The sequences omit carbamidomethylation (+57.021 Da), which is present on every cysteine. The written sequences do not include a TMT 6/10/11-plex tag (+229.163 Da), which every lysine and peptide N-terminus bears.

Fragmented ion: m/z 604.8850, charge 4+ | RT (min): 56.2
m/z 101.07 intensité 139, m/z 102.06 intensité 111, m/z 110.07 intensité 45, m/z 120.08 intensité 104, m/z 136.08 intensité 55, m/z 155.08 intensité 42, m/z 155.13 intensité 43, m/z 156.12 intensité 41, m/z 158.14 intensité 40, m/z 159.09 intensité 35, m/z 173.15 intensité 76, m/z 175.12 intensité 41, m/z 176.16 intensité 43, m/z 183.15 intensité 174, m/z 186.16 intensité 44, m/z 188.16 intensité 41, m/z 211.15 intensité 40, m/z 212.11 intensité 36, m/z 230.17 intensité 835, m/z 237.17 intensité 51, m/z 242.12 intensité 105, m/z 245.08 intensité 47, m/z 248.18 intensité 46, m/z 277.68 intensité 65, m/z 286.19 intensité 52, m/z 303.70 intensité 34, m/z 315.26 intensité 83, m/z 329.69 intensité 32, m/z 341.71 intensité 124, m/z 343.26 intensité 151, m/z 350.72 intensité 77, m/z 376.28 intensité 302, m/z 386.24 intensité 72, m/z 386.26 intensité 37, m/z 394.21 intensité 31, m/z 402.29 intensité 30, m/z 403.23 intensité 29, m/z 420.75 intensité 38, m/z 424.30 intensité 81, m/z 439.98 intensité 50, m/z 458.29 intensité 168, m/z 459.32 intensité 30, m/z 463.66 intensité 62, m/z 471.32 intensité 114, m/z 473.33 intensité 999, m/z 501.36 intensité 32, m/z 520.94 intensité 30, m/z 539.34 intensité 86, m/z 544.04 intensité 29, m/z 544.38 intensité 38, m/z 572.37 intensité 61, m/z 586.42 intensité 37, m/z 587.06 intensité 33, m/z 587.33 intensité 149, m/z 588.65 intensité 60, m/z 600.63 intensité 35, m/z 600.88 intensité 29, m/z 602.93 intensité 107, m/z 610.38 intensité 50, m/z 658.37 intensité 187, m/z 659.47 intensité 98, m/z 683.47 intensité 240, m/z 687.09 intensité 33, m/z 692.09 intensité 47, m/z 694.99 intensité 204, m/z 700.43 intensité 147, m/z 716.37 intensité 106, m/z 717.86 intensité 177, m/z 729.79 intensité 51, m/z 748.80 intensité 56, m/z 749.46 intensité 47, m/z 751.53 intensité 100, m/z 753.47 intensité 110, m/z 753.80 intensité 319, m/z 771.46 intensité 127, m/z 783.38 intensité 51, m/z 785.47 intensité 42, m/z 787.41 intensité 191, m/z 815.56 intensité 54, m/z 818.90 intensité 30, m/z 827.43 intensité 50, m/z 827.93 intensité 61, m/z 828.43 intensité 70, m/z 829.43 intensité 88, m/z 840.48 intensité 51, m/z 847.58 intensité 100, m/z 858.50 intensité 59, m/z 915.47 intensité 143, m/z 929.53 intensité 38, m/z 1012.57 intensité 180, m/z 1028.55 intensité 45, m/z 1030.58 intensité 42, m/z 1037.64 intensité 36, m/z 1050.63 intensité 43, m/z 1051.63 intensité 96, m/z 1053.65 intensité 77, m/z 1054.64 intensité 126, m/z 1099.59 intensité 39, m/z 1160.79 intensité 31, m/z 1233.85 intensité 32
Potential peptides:
* LDEAEQLALKGGKK | 50%
* LDEAEQIALKGGKK | 50%
I/L variants: identical fragment masses.
Measured neutral mass: 2415.511 Da
Fragment annotation (first sequence): 376.28 y1+, 847.58 y4+, 424.30 y4++, 602.93 y5++, 402.29 y5+++, 659.47 y6++, 439.98 y6+++, 694.99 y7++, 463.66 y7+++, 751.53 y8++, 501.36 y8+++, 815.56 y9++, 544.04 y9+++, 587.06 y10+++, 1037.64 y13++, 692.09 y13+++, 343.26 b1+, 458.29 b2+, 587.33 b3+, 658.37 b4+, 787.41 b5+, 915.47 b6+, 1028.55 b7+, 1099.59 b8+, 785.47 b10++, 315.26 a1+, 600.63 parent-NH3++++, 101.07 imm Q, 102.06 imm E, 230.17 cleaved tag, 544.38 y9+++ 13C, 600.88 parent-NH3++++ 13C
Likely interfering peptide: LQTQASATVPIPK/3 at m/z 604.71, with 471.32 b2+, 473.33 y2+, 572.37 b3+, 586.42 y3+, 683.47 y4+, 700.43 b4+, 771.46 b5+, 858.50 b6+, 929.53 b7+, 1030.58 b8+

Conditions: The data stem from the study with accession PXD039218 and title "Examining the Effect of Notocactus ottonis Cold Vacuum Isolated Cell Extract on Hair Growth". Sample details: organism: Mus musculus; material: skin; treatment: vehicle (propylene glycol, ethanol, water); time: 1 week; fraction: 4. Cleavage enzyme: trypsin. Precursors were fragmented using HCD; instrument: Q Exactive.